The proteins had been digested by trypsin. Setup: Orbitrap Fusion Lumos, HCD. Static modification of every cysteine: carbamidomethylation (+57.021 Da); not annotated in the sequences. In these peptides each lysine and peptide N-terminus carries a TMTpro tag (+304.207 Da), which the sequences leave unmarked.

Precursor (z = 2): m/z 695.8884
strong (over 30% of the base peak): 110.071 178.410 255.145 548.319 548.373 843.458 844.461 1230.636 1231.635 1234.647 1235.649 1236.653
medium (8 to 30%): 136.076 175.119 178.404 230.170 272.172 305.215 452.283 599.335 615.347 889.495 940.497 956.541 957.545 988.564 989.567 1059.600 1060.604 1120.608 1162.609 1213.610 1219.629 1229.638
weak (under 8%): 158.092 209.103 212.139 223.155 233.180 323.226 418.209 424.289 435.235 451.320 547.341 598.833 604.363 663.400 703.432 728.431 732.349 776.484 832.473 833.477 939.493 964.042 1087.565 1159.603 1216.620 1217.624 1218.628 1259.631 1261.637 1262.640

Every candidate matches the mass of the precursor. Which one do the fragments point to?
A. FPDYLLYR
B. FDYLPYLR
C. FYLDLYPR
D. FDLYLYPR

Answer: C
Totals of matched b and y ions: 4 for A, 6 for B, 10 for C and 8 for D.

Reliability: very high
Matched peaks: {"175.119": "y1", "272.172": "y2", "435.235": "y3", "548.319": "y4", "939.493": "y7", "452.283": "b1", "615.347": "b2", "728.431": "b3", "843.458": "b4", "956.541": "b5", "158.092": "y1-NH3", "255.145": "y2-NH3", "418.209": "y3-NH3", "424.289": "a1", "136.076": "Y immonium", "305.215": "cleaved tag"}